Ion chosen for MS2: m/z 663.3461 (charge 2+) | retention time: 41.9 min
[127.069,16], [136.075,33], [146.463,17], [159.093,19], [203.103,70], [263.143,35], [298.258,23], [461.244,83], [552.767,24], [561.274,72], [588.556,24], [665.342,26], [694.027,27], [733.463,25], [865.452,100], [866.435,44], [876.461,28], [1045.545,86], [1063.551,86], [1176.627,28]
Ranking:
  KFEIM[Oxidation]SIPTLM [0.85]
Modified residues: oxidation on M5 | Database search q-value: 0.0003 | Protein: Thioredoxin (trxA2, A0A0D8FT52) | Organism: Ferrimicrobium acidiphilum | Order not fixed by the main ion series: K1-I7, P8-T9
Marked peaks:
[127.069,16] (unassigned), [136.075,33] (unassigned), [146.463,17] (unassigned), [159.093,19] (unassigned), [203.103,70] (unassigned), [263.143,35] (y2), [298.258,23] (unassigned), [461.244,83] (y4), [552.767,24] (unassigned), [561.274,72] (unassigned), [588.556,24] (unassigned), [665.342,26] (unassigned), [694.027,27] (unassigned), [733.463,25] (unassigned), [865.452,100] (b7), [866.435,44] (unassigned), [876.461,28] (unassigned), [1045.545,86] (b9-H2O), [1063.551,86] (b9), [1176.627,28] (b10)

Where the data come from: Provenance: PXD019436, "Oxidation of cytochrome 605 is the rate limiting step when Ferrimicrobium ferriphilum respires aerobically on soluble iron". Sample: Ferrimicrobium acidiphilum DSM 19497. The sample: strain: DSM 19497; material: cells. The protease used was trypsin. Tandem mass spectra were obtained on Orbitrap Fusion by means of HCD fragmentation.